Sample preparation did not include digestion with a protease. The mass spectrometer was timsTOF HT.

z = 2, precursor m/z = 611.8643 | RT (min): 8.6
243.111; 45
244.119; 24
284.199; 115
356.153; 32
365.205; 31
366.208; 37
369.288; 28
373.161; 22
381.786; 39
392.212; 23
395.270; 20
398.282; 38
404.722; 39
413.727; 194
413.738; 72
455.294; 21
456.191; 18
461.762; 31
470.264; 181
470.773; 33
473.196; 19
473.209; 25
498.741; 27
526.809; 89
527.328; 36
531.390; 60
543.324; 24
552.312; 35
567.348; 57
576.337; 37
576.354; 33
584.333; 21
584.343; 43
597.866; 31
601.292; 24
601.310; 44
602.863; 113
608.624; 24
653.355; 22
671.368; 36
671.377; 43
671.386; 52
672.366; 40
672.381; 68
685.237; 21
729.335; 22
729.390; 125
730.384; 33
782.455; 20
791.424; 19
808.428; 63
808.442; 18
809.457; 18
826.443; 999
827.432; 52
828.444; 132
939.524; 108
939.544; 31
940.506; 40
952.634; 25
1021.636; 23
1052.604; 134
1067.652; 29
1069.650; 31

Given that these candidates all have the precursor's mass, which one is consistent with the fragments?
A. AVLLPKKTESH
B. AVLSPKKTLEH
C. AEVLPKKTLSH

Selected: A, AVLLPKKTESH. Number of matched b and y ions: 14 for A, 7 for B and 3 for C.

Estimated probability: 99%
Identified fragments: 243.111 -> y2, 284.199 -> b3, 365.205 -> y6^2, 404.722 -> y7-H2O^2, 413.727 -> y7^2, 461.762 -> y8-NH3^2, 470.264 -> y8^2, 473.196 -> y4, 526.809 -> y9^2, 567.348 -> y10-H2O^2, 576.337 -> y10^2, 584.343 -> internal PKKTE, 601.292 -> y5, 602.863 -> precursor-H2O^2, 671.377 -> internal PKKTES, 729.390 -> y6, 808.428 -> y7-H2O, 826.443 -> y7, 939.524 -> y8, 1052.604 -> y9, 1067.652 -> b10